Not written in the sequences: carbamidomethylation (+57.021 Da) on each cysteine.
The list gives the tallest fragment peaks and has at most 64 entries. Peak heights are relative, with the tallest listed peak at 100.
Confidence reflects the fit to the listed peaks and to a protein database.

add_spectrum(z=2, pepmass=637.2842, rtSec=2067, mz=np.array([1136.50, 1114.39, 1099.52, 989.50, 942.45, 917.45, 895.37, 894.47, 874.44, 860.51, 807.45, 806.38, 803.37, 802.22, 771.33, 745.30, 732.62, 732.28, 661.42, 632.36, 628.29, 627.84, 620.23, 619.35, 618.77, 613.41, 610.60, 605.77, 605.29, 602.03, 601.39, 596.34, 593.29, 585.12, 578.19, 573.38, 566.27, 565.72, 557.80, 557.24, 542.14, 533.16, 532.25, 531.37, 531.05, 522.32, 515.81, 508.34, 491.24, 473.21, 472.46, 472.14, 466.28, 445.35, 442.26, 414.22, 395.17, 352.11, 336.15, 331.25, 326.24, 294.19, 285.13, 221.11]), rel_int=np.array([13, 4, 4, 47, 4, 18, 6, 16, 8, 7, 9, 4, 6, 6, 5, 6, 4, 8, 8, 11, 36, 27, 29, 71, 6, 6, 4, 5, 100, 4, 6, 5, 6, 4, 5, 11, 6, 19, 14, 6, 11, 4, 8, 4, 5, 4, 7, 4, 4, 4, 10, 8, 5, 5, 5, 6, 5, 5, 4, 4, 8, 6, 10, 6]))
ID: HM(ox)DELCPISR, confident, 99%
Modified residues: oxidation on M2; Theoretical neutral mass: 1272.5591 Da; Matched intensity: 20%; Backbone bonds with an ion: 6 of 9; Source protein: Phospholipase B-like (AB1Y20_011495, A0AB34IJY7); Residues the ladder does not order: E4-L5, P7-S9
Peak identities: b2 = 285.13, y4 = 472.46, p-H2O++ = 628.29, y5 = 632.36, b6 = 802.22, y7 = 874.44, y8 = 989.50, b9 = 1099.52, y9 = 1136.50

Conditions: This one is from Prymnesium parvum. Recorded for this sample: strain: 12B1; material: lyophilized cell pellet; extract: tryptic peptides (urea/SDS lysate). The protease used was trypsin. The spectra come from Orbitrap Fusion, and fragmentation was by CID. Fragment m/z values are accurate only to about 0.5.